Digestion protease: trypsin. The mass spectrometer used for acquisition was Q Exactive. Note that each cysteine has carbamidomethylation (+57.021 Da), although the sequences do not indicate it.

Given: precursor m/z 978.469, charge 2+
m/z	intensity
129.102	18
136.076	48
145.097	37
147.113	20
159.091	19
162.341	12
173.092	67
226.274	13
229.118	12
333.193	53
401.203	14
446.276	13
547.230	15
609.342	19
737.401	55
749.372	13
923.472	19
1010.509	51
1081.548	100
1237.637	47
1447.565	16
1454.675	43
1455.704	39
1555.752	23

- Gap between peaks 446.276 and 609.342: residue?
  The gap equals 163.066 and corresponds to tyrosine (Y), which has a residue mass of 163.063.

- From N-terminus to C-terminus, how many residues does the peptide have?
  The peptide has 18 residues.

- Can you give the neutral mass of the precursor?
  Neutral mass: 1954.923 Da; formula: (m/z − 1.00728) × 2.

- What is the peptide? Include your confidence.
  1. TALDTGCGVASWGAYLWK | 0.99

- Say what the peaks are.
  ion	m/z
y1-H2O	129.10
imm Y	136.08
a2	145.10
y1	147.11
imm W	159.09
b2	173.09
int(LD)	229.12
y2	333.19
b4	401.20
y3	446.28
y4	609.34
y6	737.40
y7	923.47
y8	1010.51
y9	1081.55
y11	1237.64
y13	1454.68
y14	1555.75